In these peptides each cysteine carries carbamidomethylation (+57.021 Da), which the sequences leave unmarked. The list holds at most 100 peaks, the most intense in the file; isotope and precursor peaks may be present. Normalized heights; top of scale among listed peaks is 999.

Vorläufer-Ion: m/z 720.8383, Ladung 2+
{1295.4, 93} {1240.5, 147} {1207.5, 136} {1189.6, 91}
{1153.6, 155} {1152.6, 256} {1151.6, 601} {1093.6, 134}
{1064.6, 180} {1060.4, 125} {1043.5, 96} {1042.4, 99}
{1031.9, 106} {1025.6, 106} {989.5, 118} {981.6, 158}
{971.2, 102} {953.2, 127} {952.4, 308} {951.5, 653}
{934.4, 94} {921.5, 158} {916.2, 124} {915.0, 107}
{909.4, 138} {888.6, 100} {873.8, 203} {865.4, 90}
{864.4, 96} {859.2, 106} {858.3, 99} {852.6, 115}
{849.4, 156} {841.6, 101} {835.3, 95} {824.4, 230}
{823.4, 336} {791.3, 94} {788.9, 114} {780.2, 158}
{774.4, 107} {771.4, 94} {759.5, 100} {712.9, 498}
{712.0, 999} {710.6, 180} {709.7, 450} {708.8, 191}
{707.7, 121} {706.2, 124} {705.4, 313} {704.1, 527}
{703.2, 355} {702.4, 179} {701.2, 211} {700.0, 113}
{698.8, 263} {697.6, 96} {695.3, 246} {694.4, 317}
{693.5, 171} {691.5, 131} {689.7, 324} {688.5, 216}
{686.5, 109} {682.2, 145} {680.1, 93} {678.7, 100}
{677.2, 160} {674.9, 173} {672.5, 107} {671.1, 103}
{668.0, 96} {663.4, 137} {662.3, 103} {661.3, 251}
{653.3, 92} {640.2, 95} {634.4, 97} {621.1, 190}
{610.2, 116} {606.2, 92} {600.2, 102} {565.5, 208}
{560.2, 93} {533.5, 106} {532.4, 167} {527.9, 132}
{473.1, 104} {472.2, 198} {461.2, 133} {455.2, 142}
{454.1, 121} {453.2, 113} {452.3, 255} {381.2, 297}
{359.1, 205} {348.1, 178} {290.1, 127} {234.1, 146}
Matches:
1. CQ(deam)SLQEELAFSK (99%)
Modifications: deamidation on Q2; Calculated monoisotopic mass: 1439.6602 Da; Source protein: Lamin-B2 (Lmnb2, P21619); Location: 190-201; Organism: Mus musculus; Order not shown by the fragments: C1-Q2, E7-L8, S11-K12
Peak annotations: y2 234.1, y3 381.2, y4 452.3, y6 694.4, y7 823.4, y8 951.5, y9 1064.6, y10 1151.6, b2 290.1, b8 989.5, b9 1060.4, b10 1207.5, y8-NH3 934.4, b3-H2O 359.1, b4-H2O 472.2, b5-H2O 600.2, b7-H2O 858.3, b9-H2O 1042.4, b10-H2O 1189.6, parent-H2O++ 712.0, y7 13C 824.4, y8 13C 952.4, y10 13C 1152.6

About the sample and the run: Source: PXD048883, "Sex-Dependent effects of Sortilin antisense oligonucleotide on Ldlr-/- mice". The sample was obtained from Mus musculus. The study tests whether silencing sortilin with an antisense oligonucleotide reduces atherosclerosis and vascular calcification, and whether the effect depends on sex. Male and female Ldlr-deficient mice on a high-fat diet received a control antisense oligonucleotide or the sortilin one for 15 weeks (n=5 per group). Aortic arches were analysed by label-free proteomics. The proteins had been digested by trypsin. For these measurements the instrument was Orbitrap Fusion Lumos and fragmentation was done by CID. Low-resolution MS/MS; allow 0.5 m/z on fragment masses.